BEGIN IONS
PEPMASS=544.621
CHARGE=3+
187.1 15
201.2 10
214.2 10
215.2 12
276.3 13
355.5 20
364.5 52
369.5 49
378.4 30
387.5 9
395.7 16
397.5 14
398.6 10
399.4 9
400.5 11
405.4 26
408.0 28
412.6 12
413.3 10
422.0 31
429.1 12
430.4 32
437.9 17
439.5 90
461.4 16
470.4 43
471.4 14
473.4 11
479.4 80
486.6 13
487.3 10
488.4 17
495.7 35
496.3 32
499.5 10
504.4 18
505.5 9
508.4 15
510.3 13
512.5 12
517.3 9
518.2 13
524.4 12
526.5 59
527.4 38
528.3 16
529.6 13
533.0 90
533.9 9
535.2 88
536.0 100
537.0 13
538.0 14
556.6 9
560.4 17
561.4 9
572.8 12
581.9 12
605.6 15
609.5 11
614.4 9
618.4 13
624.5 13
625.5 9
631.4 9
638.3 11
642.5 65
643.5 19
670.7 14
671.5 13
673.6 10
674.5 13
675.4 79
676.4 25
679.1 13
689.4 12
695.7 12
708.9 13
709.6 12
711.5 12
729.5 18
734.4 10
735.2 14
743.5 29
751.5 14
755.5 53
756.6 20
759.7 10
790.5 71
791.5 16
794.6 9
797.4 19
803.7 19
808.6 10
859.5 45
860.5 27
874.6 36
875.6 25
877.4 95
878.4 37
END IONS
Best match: LKDIATISDGNVEEK 99%
Chemical formula: C69H118N18O27
Theoretical neutral mass: 1630.8414 Da
Explained intensity: 39%
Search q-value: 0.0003
Order not shown by the fragments: L1-I4, A5-T6
Ions assigned: y2 = 276.3 | b7(2+) = 378.4 | y3 = 405.4 | b8(2+) = 422.0 | y8(2+) = 439.5 | b4 = 470.4 | b4 M+1 = 471.4 | b9(2+) = 479.4 | y9(2+) = 495.7 | y4 = 504.4 | b5-NH3 = 524.4 | y11(2+) = 581.9 | y5 = 618.4 | b6 = 642.5 | b6 M+1 = 643.5 | y6 = 675.4 | y6 M+1 = 676.4 | b13(2+) = 679.1 | b14(2+) = 743.5 | b7 = 755.5 | b7 M+1 = 756.6 | y7 = 790.5 | y7 M+1 = 791.5 | y8 = 877.4 | y8 M+1 = 878.4

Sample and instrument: Organisms in this study: Bathymodiolus thermophilus and Bathymodiolus azoricus. Sample details: material: gill tissue. The protease used was trypsin. The fragment scans are low resolution (about ±0.5 m/z).